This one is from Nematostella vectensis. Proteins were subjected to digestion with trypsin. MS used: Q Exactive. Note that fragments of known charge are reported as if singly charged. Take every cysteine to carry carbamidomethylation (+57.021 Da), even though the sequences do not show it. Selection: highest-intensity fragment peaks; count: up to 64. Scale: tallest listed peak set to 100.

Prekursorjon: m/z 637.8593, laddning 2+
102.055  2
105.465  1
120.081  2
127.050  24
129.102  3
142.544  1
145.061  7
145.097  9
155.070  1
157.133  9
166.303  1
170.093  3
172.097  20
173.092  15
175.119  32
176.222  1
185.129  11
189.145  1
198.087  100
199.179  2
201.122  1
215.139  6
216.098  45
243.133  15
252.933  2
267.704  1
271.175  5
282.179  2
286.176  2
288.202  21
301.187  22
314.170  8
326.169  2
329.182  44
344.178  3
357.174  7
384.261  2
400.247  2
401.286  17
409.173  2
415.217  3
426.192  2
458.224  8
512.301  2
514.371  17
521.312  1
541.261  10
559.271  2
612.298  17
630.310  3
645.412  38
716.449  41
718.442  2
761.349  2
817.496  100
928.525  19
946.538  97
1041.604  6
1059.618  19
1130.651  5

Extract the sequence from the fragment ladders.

The precursor appears at m/z 637.8593 with charge 2+; its neutral mass is 1273.704 Da.

y ions: C-terminus first, starting mass water plus a proton (19.018):
y1 175.119: +156.101 = R
y2 288.202: +113.083 = L/I
y3 401.286: +113.084 = L/I
y4 514.371: +113.085 = L/I
y5 645.412: +131.041 = M
y6 716.449: +71.037 = A
y7 817.496: +101.047 = T
y8 946.538: +129.042 = E
y9 1059.618: +113.080 = L/I
y10 1130.651: +71.033 = A
Gap from the last y ion to MH+: 144.06 = a gap that could be G + S

We read the b series from the N-terminus, starting from a proton (1.007):
b? 145.061: +144.054 = a gap that could be G + S
b? 216.098: +71.037 = A
b? 329.182: +113.084 = L/I
b? 458.224: +129.042 = E
b? 559.271: +101.047 = T
b? 630.310: +71.039 = A
b? 761.349: +131.039 = M

The steps fix [gap 144.054]ALETAMLLLR, where a mass stands for residues that they leave open. Any L could be I.

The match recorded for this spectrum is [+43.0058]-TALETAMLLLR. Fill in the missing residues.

[+43.0058]-T accounts for the 144.054 gap (calc. 144.053).
Calculated mass 1273.706 Da; observed 1273.704 Da.

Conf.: probable, 90%
Peak assignments: imm E = 102.055, b1+ = 145.061, int(TA-CO) = 145.097, int(AL-CO) = 157.133, int(TA) = 173.092, y1+ = 175.119, int(AL) = 185.129, b2-H2O+ = 198.087, int(LE-CO) = 215.139, b2+ = 216.098, int(LE) = 243.133, y2-NH3+ = 271.175, y2+ = 288.202, a3+ = 301.187, int(ALE) = 314.170, b3+ = 329.182, y3-NH3+ = 384.261, y7-H2O++ = 400.247, y3+ = 401.286, int(ALET) = 415.217, b4+ = 458.224, y4+ = 514.371, y9-H2O++ = 521.312, b5-H2O+ = 541.261, b5+ = 559.271, b6-H2O+ = 612.298, b6+ = 630.310, y5+ = 645.412, y6+ = 716.449, b7+ = 761.349, y7+ = 817.496, y8-H2O+ = 928.525, y8+ = 946.538, y9-H2O+ = 1041.604, y9+ = 1059.618, y10+ = 1130.651